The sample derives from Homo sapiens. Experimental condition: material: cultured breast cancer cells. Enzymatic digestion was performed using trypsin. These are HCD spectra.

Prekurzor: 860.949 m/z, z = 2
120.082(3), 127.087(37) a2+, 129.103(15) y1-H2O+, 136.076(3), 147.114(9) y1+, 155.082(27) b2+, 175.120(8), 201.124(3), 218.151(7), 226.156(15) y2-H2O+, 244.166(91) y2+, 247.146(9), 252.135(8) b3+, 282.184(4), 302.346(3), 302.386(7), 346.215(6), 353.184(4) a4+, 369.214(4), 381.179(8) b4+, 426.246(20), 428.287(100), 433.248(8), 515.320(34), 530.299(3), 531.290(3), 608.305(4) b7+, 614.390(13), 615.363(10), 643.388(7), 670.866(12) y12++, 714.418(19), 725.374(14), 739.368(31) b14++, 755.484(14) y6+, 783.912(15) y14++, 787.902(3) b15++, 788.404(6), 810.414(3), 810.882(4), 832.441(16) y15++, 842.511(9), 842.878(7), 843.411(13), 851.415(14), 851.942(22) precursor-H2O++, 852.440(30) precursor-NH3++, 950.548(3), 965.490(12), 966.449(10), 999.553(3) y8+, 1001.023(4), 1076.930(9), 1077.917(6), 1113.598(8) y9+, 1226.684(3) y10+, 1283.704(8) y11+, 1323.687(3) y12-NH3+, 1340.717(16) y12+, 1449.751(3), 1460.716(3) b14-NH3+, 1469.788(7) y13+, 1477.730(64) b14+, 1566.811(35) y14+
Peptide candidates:
* GPPEGGLNEDERLLPK [firm]
Matched intensity: 56%
Backbone bonds with an ion: 11 of 15
From protein: Tyrosine-protein kinase ABL1 (ABL1, P00519)
Taxon: Homo sapiens